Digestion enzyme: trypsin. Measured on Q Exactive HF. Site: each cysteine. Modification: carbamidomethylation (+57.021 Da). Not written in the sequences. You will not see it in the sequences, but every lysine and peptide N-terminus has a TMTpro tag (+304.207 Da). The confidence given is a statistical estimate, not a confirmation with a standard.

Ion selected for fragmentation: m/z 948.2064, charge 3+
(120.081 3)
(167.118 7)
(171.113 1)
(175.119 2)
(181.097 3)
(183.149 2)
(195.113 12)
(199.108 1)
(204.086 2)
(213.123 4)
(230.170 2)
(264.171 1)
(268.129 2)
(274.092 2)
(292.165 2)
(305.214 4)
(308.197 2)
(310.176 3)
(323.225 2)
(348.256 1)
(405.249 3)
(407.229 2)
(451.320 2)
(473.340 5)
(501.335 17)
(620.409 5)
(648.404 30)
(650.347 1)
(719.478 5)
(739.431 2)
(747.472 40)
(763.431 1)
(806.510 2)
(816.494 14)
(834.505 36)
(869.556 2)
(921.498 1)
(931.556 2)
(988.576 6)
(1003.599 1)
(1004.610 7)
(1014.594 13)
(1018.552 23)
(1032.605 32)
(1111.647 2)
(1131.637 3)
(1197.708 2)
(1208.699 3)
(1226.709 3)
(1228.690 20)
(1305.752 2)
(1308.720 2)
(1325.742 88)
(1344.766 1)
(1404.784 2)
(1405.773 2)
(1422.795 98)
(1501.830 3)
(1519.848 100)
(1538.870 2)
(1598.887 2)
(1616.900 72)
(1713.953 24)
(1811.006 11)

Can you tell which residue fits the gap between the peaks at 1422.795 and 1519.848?
The difference is 97.053, which corresponds to proline (P), residue mass 97.053.

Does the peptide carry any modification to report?
The answer is no.

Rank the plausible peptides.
{"PVFVSPTPPPPPPPLPSALSTSSLR": 0.99}

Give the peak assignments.
y1 at 175.119; y6 at 650.347; y7 at 763.431; y9 at 921.498; y10 at 1018.552; y11 at 1131.637; y12 at 1228.690; y13 at 1325.742; y14 at 1422.795; y15 at 1519.848; y16 at 1616.900; y17 at 1713.953; y18 at 1811.006; b2 at 501.335; b3 at 648.404; b4 at 747.472; b5 at 834.505; b6 at 931.556; b7 at 1032.605; b9 at 1226.709; y13-NH3 at 1308.720; y14-H2O at 1404.784; y14-NH3 at 1405.773; y15-H2O at 1501.830; y16-H2O at 1598.887; b5-H2O at 816.494; b7-H2O at 1014.594; b8-H2O at 1111.647; b9-H2O at 1208.699; b10-H2O at 1305.752; a2 at 473.340; a3 at 620.409; a4 at 719.478; a5 at 806.510; a7 at 1004.610; internal PP-CO at 167.118; internal PT-CO at 171.113; internal PT-H2O at 181.097; internal PP at 195.113; internal PT at 199.108; internal PPP at 292.165; internal PPL at 308.197; internal PPPL at 405.249; F immonium at 120.081; cleaved tag at 305.214

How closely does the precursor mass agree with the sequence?
Taking 948.2061 as the calculated m/z, the error equals +0.3 ppm.

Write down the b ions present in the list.
b2, b3, b4, b5, b6, b7 and b9.

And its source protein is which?
Actin-binding protein WASF1 (Wasf1, Q5BJU7), residues 317 to 341.